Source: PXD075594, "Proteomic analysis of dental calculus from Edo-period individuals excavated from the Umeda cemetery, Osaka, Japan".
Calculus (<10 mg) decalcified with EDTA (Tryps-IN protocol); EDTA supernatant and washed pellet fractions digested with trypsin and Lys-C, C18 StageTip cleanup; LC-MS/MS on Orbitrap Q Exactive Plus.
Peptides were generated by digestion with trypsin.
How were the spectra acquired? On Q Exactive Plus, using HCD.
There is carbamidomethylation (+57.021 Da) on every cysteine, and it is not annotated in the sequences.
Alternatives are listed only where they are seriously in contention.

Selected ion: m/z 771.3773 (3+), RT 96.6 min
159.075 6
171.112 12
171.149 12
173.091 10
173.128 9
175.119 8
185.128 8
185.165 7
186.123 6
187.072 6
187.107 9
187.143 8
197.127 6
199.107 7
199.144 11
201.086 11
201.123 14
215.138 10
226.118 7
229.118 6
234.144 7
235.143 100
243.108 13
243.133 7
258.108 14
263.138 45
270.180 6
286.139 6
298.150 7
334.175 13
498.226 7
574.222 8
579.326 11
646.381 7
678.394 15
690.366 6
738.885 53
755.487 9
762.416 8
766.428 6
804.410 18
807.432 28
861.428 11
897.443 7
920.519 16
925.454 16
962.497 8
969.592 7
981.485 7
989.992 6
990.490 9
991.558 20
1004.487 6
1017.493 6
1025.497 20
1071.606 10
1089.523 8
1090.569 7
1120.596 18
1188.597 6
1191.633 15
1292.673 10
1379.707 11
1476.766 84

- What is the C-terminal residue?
  K, that is, lysine.

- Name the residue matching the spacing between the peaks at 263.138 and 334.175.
  Peak-to-peak difference 71.037; matches alanine (A), residue mass 71.037.

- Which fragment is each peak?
  579.326 -> y4 | 678.394 -> y5 | 807.432 -> y6 | 920.519 -> y7 | 991.558 -> y8 | 1120.596 -> y9 | 1191.633 -> y10 | 1292.673 -> y11 | 1379.707 -> y12 | 690.366 -> y12²⁺ | 1476.766 -> y13 | 738.885 -> y13²⁺ | 804.410 -> y14²⁺ | 861.428 -> y15²⁺ | 925.454 -> y17²⁺ | 1025.497 -> y19²⁺ | 263.138 -> b2 | 334.175 -> b3 | 235.143 -> a2 | 159.075 -> internal EG-CO | 171.112 -> internal VA | 173.091 -> internal TA | 185.128 -> internal AI | 187.072 -> internal EG | 201.086 -> internal AE | 201.123 -> internal EV-CO | 215.138 -> internal IE-CO | 229.118 -> internal EV | 243.108 -> internal GAN | 243.133 -> internal IE | 258.108 -> internal AEG | 286.139 -> internal PST

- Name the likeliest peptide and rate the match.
  YVAEGANMPSTAEAIEVFREK (confidence 0.99)